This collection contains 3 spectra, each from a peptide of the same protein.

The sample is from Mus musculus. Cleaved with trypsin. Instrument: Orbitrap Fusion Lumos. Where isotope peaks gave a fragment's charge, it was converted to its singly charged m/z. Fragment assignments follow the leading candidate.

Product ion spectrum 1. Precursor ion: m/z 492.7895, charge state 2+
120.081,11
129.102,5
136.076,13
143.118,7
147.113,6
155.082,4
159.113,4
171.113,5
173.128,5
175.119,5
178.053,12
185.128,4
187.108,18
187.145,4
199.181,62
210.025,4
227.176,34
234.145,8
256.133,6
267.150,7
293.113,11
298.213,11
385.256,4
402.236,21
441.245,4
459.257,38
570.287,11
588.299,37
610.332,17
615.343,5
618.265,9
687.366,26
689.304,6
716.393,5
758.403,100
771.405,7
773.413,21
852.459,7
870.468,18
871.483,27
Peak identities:
147.113 → y1 +K
234.145 → y2 +S
402.236 → y4 +PA
459.257 → y5 +G
588.299 → y6 +E
687.366 → y7 +V
758.403 → y8 +A
871.483 → y9 +L
227.176 → b2 +IL
298.213 → b3 +A
129.102 → y1-H2O
441.245 → y5-H2O
570.287 → y6-H2O
199.181 → a2
143.118 → AV-CO internal
155.082 → GP internal
171.113 → AV internal
185.128 → LA internal
ID: ILAVEGPASK
Confidence: secure, 99%

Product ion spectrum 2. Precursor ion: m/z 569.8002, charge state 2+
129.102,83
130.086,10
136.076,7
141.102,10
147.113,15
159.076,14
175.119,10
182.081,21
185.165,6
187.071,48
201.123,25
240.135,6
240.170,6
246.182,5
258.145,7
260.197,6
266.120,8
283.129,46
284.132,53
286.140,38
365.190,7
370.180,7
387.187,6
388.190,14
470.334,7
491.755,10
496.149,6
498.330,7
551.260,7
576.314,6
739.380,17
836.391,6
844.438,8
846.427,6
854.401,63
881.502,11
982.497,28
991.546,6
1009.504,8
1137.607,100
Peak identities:
147.113 → y1 +K
246.182 → y2 +V
576.314 → y5 +GC(cam)I
739.380 → y6 +Y
854.401 → y7 +D
982.497 → y8 +K
491.755 → y8^2+
130.086 → y1-NH3
836.391 → y7-H2O
129.102 → a1
496.149 → DYGC(cam) internal
136.076 → immonium Y
ID: (cam)-VKDYGC(cam)IVK
Confidence: probable, 85%

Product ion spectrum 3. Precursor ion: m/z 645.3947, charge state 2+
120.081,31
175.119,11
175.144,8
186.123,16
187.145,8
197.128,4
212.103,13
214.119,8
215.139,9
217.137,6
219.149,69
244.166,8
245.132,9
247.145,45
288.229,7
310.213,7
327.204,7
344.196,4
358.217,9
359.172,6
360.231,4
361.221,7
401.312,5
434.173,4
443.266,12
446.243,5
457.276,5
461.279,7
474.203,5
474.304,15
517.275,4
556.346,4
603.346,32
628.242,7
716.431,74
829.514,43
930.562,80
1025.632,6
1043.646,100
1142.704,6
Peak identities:
175.119 → y1 +R
361.221 → y3 +SV
474.304 → y4 +L
603.346 → y5 +E
716.431 → y6 +L
829.514 → y7 +I
930.562 → y8 +T
1043.646 → y9 +L
247.145 → b2 +FV
360.231 → b3 +L
461.279 → b4 +T
344.196 → y3-NH3
457.276 → y4-NH3
1025.632 → y9-H2O
443.266 → b4-H2O
556.346 → b5-H2O
219.149 → a2
187.145 → LT-CO internal
197.128 → LT-H2O internal
215.139 → LT internal
120.081 → immonium F
ID: FVLTILELSVR
Confidence: secure, 99%

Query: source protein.
Protein RRP5 homolog (Pdcd11, Q6NS46).